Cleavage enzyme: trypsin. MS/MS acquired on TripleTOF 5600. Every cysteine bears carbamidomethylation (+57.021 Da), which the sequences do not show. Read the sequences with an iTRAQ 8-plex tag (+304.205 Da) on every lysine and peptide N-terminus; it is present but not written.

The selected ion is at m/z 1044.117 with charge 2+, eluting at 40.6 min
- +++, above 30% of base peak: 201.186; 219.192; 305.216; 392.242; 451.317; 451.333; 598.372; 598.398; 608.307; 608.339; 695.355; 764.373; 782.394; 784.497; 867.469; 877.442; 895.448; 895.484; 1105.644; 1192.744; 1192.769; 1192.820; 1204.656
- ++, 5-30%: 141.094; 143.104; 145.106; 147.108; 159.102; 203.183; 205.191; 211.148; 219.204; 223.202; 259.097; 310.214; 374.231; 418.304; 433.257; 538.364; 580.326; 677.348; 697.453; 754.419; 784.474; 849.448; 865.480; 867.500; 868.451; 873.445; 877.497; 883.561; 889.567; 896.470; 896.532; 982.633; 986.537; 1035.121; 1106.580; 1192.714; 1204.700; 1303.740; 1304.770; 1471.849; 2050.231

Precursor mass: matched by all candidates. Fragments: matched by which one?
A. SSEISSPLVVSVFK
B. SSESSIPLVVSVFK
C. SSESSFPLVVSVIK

SSESSIPLVVSVFK, labeled B. Match counts for b and y ions: 11 for A, 13 for B and 4 for C.

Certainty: confident, 99%
What each peak is: 451.317 -> y1, 598.398 -> y2, 697.453 -> y3, 784.497 -> y4, 883.561 -> y5, 982.633 -> y6, 1192.769 -> y8, 392.242 -> b1, 695.355 -> b4, 782.394 -> b5, 895.484 -> b6, 1204.656 -> b9, 1303.740 -> b10, 677.348 -> b4-18, 764.373 -> b5-18, 877.442 -> b6-18, 1471.849 -> b12-18, 580.326 -> a3, 1035.121 -> prec-18^2+, 310.214 -> int. PLV, 305.216 -> cleaved tag